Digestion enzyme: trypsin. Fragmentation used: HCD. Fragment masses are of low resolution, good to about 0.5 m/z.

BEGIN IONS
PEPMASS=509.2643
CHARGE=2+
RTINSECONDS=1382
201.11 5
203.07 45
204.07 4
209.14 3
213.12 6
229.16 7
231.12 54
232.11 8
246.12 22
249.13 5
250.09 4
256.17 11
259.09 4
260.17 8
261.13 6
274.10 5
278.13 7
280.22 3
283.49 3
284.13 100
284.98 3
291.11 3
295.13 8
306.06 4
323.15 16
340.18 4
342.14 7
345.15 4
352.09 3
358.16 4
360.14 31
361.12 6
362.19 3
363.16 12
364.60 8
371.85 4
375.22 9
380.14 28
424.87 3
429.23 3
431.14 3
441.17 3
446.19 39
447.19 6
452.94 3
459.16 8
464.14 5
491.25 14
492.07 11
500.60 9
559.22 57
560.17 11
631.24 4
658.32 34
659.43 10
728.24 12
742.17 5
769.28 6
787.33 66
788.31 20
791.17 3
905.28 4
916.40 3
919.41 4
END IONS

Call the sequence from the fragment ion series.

Neutral mass 1016.514 Da (precursor m/z 509.2643, 2+).

Beginning at water plus a proton (19.018), read the y ions from the C-terminus:
y2 246.12: +227.10 = a gap, perhaps A + R, or K/Q + V, or L/I + N
y3 375.22: +129.10 = E
y4 446.19: +70.97 = A
y5 559.22: +113.03 = L/I
y6 658.32: +99.10 = V
y7 787.33: +129.01 = E
y8 916.40: +129.07 = E
What remains between the final y ion and the whole peptide (MH+)? 101.12 = T

For the b series, read from the N-terminus and start from a proton (1.007):
b2 231.12: +230.11 = a gap, perhaps D + D, or E + T, or M + V
b3 360.14: +129.02 = E
b4 459.16: +99.02 = V

The steps fix TEEVLAE[gap 227.10], where a mass stands for residues that they leave open. Read L as L or I.

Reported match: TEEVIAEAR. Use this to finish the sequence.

227.10 = AR (calculated 227.138)
The peptide's calculated mass is 1016.514 Da.

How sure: 99%
Matched peaks: a_2 = 203.07; b_2-H2O = 213.12; y_2-NH3 = 229.16; b_2 = 231.12; y_2 = 246.12; b_3-H2O = 342.14; y_3-NH3 = 358.16; b_3 = 360.14; b_3 13C = 361.12; y_3 = 375.22; y_4-NH3 = 429.23; a_4 = 431.14; b_4-H2O = 441.17; y_4 = 446.19; y_4 13C = 447.19; b_4 = 459.16; y_5 = 559.22; y_5 13C = 560.17; y_6 = 658.32; y_6 13C = 659.43; y_7-H2O = 769.28; y_7 = 787.33; y_7 13C = 788.31; y_8 = 916.40